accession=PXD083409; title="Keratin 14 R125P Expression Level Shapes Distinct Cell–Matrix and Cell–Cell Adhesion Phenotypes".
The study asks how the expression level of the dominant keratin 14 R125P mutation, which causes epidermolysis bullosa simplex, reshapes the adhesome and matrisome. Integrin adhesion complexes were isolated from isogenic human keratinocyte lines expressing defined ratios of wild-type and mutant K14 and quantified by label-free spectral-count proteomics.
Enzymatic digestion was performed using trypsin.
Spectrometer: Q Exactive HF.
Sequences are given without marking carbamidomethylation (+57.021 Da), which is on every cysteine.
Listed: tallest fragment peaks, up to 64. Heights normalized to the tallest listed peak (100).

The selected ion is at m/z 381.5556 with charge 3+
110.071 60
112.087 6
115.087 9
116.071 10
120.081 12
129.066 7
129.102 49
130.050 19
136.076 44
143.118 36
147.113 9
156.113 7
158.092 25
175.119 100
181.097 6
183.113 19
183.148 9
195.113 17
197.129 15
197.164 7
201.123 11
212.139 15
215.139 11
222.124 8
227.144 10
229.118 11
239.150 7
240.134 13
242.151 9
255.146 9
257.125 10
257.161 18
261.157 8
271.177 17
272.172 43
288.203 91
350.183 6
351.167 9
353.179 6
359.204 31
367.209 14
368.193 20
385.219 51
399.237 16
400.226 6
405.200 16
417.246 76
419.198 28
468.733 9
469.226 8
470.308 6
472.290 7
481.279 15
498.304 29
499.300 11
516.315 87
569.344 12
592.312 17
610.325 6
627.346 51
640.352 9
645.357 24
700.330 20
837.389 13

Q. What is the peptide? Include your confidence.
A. KQQLEVELR [0.99]

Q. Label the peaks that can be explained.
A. y1 175.119 | y2 288.203 | y3 417.246 | y4 516.315 | y5 645.357 | b2 257.161 | b3 385.219 | b4 498.304 | b5 627.346 | y1-NH3 158.092 | y2-NH3 271.177 | y3-H2O 399.237 | b2-H2O 239.150 | b2-NH3 240.134 | b2-H2O++ 120.081 | b3-H2O 367.209 | b3-NH3 368.193 | b4-NH3 481.279 | b5-NH3 610.325 | a4 470.308 | int(EV-CO) 201.123 | int(EV) 229.118 | int(QL) 242.151 | int(QQ) 257.125 | immonium R-NH3 112.087